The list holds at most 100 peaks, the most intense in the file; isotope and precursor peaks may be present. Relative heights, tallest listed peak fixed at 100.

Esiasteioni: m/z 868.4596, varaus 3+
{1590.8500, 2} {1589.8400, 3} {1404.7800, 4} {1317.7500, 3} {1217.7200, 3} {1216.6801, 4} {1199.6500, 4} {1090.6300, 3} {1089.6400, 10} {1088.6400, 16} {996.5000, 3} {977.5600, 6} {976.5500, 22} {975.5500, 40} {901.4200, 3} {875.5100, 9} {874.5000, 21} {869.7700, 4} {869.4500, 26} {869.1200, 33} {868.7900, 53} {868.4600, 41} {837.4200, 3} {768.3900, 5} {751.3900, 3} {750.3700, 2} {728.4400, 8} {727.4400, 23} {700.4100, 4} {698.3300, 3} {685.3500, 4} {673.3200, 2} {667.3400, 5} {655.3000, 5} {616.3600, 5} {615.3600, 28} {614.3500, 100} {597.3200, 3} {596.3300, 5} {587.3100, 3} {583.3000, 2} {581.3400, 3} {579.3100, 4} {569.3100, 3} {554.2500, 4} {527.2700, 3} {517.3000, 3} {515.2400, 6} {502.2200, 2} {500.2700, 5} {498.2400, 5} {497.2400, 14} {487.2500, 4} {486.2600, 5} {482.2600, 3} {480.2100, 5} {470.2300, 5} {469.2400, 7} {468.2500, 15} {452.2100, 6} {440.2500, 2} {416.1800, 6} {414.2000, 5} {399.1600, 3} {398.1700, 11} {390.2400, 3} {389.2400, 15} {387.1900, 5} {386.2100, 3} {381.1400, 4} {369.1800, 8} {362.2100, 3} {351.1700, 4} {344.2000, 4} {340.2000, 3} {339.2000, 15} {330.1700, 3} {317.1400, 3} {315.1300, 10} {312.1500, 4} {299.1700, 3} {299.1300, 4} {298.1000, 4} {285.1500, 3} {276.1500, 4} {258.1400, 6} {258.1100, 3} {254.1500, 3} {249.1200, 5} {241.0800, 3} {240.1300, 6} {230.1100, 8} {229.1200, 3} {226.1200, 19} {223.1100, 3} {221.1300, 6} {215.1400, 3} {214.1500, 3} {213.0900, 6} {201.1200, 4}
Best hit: GQETVGTLDLGGASTQITFLPQLEK - high, 99%
Chemical formula: C114H187N29O40
Monoisotopic mass: 2602.3490 Da
Bond coverage: 17 of 24
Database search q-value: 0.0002
Source protein: Ectonucleoside triphosphate diphosphohydrolase 5 (Entpd5, Q6P6S9)
Stretches of unproven order: G1-E3, G6-T7, L8-D9, G11-A13, E24-K25
Peak assignments: 614.3500 = y5, 868.7900 = precursor³⁺ 13C, 868.4600 = precursor³⁺, 975.5500 = y8, 869.1200 = precursor³⁺ 13C2, 869.4500 = precursor³⁺ 13C3, 727.4400 = y6, 976.5500 = y8 13C, 874.5000 = y7, 226.1200 = internal PQ, 1088.6400 = y9, 339.2000 = internal LPQ, 389.2400 = y3, 497.2400 = b5-H2O, 398.1700 = b4-H2O, 1089.6400 = y9 13C, 315.1300 = b3, 875.5100 = y7 13C, 728.4400 = y6 13C, 416.1800 = b4, 258.1400 = y2-H2O, 977.5600 = y8 13C2, 515.2400 = b5, 596.3300 = y5-H2O, 655.3000 = b7-H2O, 387.1900 = internal ETVG, 498.2400 = b5-H2O 13C, 768.3900 = b8-H2O, 500.2700 = y4-NH3, 487.2500 = a5, 298.1000 = b3-NH3, 276.1500 = y2, 1404.7800 = y12, 344.2000 = internal ITF-H2O, 1199.6500 = y10-NH3, 1216.6801 = y10, 554.2500 = b6-H2O, 597.3200 = y5-NH3, 258.1100 = internal QE, 215.1400 = internal TL, 996.5000 = b10-H2O, 1589.8400 = y15, 517.3000 = y4, 362.2100 = internal ITF, 229.1200 = internal LD, 299.1700 = y5-NH3²⁺, 1317.7500 = y11, 340.2000 = internal LPQ 13C, 390.2400 = y3 13C, 901.4200 = b9, 1590.8500 = y15 13C, 673.3200 = b7

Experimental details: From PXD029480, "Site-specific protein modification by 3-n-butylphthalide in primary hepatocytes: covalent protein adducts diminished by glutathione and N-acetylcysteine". The sample originates from Rattus norvegicus. The protease here was trypsin. The experiment used Q Exactive HF-X as its mass spectrometer.